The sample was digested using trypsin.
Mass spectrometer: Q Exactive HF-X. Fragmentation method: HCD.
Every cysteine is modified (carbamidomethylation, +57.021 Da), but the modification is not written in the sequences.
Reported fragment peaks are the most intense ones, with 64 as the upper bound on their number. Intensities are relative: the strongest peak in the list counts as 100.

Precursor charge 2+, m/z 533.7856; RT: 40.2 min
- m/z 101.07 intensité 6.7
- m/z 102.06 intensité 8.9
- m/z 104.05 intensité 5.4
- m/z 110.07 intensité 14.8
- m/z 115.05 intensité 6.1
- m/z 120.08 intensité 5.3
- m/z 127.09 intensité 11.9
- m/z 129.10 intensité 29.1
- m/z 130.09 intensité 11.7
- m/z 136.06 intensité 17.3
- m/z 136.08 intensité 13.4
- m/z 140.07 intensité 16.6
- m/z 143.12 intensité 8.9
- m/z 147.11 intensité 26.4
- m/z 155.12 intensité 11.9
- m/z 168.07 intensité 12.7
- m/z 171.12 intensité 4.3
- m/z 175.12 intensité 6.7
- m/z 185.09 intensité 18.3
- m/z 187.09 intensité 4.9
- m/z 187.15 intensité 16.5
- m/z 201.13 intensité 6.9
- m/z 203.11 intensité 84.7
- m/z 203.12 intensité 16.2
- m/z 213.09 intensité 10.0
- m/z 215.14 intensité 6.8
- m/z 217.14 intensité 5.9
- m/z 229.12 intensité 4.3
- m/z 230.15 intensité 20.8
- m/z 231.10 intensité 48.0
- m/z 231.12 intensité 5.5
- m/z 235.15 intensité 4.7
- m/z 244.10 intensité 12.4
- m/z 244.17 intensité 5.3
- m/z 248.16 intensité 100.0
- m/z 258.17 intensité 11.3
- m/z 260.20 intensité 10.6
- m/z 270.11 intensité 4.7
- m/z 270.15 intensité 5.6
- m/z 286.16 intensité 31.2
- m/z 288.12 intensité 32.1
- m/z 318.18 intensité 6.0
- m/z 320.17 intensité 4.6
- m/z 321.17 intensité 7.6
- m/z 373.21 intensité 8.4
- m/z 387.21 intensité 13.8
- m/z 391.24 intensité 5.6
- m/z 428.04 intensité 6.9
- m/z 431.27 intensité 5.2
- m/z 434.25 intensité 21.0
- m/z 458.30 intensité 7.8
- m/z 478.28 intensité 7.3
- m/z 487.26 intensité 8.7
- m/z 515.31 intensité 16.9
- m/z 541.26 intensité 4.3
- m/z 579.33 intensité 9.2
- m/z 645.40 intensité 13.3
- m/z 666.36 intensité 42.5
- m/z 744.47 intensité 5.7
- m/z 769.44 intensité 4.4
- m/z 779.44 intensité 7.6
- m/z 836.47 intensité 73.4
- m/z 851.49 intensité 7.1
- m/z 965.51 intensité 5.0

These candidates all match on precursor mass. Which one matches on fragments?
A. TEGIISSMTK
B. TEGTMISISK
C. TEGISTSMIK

Final answer: C, TEGISTSMIK. Number of matched b and y ions: 8 for A, 6 for B and 11 for C.

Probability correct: 99%
Explained peaks: 147.11 y1 | 260.20 y2 | 391.24 y3 | 478.28 y4 | 579.33 y5 | 666.36 y6 | 779.44 y7 | 836.47 y8 | 965.51 y9 | 231.10 b2 | 288.12 b3 | 129.10 y1-H2O | 130.09 y1-NH3 | 213.09 b2-H2O | 270.11 b3-H2O | 203.11 a2 | 102.06 E immonium | 104.05 M immonium